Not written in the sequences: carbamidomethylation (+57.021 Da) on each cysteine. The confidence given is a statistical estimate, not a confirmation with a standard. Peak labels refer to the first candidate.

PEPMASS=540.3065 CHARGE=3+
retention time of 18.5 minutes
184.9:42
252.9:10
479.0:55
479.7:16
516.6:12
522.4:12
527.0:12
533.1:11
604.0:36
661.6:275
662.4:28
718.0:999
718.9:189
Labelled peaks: b2 = 184.9, y13^3 = 479.0, y11^2 = 604.0, y12^2 = 661.6, y13^2 = 718.0
Proposed sequence: ALIDYDATLKPALSK
Chance of being right: 90%
Modifications: none | Calculated mass: 1617.8978 Da | Mass error: -0.1 ppm | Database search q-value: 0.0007

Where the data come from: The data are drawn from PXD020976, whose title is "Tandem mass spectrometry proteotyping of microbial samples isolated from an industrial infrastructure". Proteins were cut into peptides with trypsin. Acquisition was done on LTQ Orbitrap. Low-resolution MS/MS; allow 0.5 m/z on fragment masses.